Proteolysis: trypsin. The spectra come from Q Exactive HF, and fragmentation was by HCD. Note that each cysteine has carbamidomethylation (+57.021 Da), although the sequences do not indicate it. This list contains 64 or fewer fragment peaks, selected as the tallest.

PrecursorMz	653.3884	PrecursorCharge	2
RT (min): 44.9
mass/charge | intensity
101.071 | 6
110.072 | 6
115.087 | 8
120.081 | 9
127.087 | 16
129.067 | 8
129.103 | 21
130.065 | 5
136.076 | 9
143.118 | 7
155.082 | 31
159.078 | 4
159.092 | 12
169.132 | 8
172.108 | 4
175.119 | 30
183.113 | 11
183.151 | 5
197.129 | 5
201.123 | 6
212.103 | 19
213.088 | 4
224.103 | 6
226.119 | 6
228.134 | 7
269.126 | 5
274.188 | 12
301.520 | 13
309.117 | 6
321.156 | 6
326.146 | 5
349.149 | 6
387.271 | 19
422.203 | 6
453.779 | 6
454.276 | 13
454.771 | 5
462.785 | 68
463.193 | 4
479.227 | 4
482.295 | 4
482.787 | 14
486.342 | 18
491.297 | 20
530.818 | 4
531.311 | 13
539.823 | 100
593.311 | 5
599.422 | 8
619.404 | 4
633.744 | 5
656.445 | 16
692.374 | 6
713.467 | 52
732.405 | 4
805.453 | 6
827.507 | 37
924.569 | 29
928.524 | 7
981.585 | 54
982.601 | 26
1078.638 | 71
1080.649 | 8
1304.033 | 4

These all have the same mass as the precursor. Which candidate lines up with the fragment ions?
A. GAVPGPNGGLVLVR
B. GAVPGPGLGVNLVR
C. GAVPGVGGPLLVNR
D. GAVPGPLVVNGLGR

It's A: GAVPGPNGGLVLVR. Count of matched b and y ions: 17 for A, 13 for B, 11 for C and 10 for D.

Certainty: 99%
What each peak is: 101.071 -> a2, 127.087 -> int. PG-CO, 129.067 -> b2, 155.082 -> int. PG, 169.132 -> int. VP-CO, 175.119 -> y1, 197.129 -> int. VP, 212.103 -> int. PN, 228.134 -> b3, 269.126 -> int. GPN, 274.188 -> y2, 326.146 -> int. GPNG, 387.271 -> y3, 454.276 -> y9-NH3(2+), 462.785 -> y9(2+), 482.787 -> y10-NH3(2+), 486.342 -> y4, 491.297 -> y10(2+), 531.311 -> y11-NH3(2+), 539.823 -> y11(2+), 593.311 -> b7, 599.422 -> y5, 656.445 -> y6, 713.467 -> y7, 827.507 -> y8, 924.569 -> y9, 981.585 -> y10, 1078.638 -> y11